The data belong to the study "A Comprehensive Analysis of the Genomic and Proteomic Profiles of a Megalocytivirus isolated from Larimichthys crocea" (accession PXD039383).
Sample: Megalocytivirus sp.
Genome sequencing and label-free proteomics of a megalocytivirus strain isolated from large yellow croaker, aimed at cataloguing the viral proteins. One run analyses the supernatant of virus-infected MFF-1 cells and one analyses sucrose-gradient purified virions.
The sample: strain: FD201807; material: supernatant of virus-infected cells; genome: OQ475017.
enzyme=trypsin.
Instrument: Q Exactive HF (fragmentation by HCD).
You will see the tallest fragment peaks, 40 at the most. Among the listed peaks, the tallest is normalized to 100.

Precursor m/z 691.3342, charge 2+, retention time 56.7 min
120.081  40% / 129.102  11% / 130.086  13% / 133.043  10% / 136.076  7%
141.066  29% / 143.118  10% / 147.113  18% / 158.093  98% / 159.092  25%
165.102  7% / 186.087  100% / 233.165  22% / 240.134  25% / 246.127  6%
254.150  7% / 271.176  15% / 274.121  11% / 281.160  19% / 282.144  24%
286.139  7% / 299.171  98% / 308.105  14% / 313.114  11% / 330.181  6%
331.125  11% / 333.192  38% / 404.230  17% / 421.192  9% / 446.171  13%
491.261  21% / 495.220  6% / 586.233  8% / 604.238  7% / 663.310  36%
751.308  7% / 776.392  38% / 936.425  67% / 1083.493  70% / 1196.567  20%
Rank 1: NALFC[Carbamidomethyl]LD[Carbamidomethyl]SAWK [very likely, 90%]
Modified residues: carbamidomethylation on C5 and carbamidomethylation on D7 | Elemental formula: C62H92N16O18S | Theoretical neutral mass: 1380.6496 Da | Error: +3.1 ppm | Species: Bos taurus | Order not fixed by the main ion series: N1-A2
Peak labels: 147.113 y1; 333.192 y2; 404.230 y3; 491.261 y4; 663.310 y5; 776.392 y6; 936.425 y7; 1083.493 y8; 1196.567 y9; 186.087 b2; 299.171 b3; 129.102 y1-H2O; 130.086 y1-NH3; 281.160 b3-H2O; 282.144 b3-NH3; 158.093 a2; 271.176 a3; 246.127 C[Carbamidomethyl]L-CO internal; 274.121 C[Carbamidomethyl]L internal; 286.139 LD[Carbamidomethyl] internal; 308.105 FC[Carbamidomethyl] internal; 313.114 D[Carbamidomethyl]SA-H2O internal; 331.125 D[Carbamidomethyl]SA internal; 421.192 LFC[Carbamidomethyl] internal; 446.171 C[Carbamidomethyl]LD[Carbamidomethyl] internal; 120.081 immonium F; 133.043 immonium C(cam); 159.092 immonium W